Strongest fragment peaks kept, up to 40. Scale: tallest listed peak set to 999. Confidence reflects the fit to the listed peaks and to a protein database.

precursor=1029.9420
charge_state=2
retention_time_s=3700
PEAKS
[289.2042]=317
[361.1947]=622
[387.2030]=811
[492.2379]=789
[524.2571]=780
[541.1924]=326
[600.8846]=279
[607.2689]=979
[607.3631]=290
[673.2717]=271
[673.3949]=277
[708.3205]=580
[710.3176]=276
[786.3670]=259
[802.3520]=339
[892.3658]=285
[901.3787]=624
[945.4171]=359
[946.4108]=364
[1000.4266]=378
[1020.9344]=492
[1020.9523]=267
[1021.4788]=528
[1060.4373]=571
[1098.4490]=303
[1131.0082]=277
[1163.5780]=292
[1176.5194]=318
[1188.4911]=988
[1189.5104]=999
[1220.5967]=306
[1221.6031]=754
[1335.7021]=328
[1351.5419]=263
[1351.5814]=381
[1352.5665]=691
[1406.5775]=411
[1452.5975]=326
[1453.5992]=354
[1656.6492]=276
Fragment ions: 361.1947 is y2; 524.2571 is y3; 945.4171 is y6; 1060.4373 is y7; 1188.4911 is y8; 1351.5419 is y9; 1452.5975 is y10; 901.3787 is y13++; 492.2379 is b4; 607.2689 is b5; 708.3205 is b6; 1406.5775 is b11; 892.3658 is y13-H2O++; 387.2030 is b3-H2O; 1020.9344 is parent-H2O++; 1453.5992 is y10 isotope
Putative peptide: (cam)-LSFSDTYQDYEEYWR (fair, 75%); none of these (speculative, 25%)
Neutral mass: 2057.869 Da

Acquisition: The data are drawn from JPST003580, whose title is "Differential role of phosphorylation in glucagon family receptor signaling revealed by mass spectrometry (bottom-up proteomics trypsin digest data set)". Sample: Homo sapiens. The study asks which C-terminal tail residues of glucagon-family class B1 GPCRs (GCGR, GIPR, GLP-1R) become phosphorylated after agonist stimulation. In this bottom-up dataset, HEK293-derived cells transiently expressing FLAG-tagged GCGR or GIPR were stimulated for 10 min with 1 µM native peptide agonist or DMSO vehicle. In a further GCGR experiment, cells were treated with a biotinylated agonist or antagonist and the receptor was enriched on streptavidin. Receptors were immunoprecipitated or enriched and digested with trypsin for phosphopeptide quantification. Sample details: strain: FreeStyle 293-F; material: cells; treatment: vehicle (DMSO); time: 10 min. Enzymatic digestion was performed using trypsin.